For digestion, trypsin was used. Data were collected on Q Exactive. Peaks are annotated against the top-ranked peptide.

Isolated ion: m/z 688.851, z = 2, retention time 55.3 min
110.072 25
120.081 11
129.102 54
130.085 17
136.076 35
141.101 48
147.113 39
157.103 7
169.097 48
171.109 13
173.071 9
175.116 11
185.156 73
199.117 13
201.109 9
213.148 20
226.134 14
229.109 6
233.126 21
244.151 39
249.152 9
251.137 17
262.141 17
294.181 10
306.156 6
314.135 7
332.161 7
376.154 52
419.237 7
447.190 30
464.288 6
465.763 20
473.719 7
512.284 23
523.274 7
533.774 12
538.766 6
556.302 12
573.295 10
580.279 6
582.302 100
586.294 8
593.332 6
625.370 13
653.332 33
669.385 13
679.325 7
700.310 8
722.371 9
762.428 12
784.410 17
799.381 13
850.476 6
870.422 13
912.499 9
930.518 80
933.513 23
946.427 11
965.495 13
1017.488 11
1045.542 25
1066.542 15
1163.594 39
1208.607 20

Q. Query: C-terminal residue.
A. K = lysine.

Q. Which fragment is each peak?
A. 147.113 is y1 +K | 262.141 is y2 +D | 512.284 is y4 +HL | 625.370 is y5 +L | 762.428 is y6 +H | 930.518 is y8 +PA | 465.763 is y8++ | 1045.542 is y9 +D | 523.274 is y9++ | 1208.607 is y10 +Y | 653.332 is y11++ +P | 169.097 is b2 +AP | 332.161 is b3 +Y | 447.190 is b4 +D | 129.102 is y1-H2O | 130.085 is y1-NH3 | 912.499 is y8-H2O | 141.101 is a2 | 306.156 is internal PAH | 376.154 is internal PYD | 556.302 is internal PAHLH | 669.385 is internal PAHLHL | 110.072 is H immonium | 136.076 is Y immonium

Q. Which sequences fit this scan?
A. APYDPAHLHLDK (99%)

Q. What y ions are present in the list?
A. y1, y2, y4, y5, y6, y8, y9, y10 and y11.

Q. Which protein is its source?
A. Phospholipase A2 (A0A8V1A6N8), residues 129 to 140.

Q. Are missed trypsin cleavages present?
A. None present.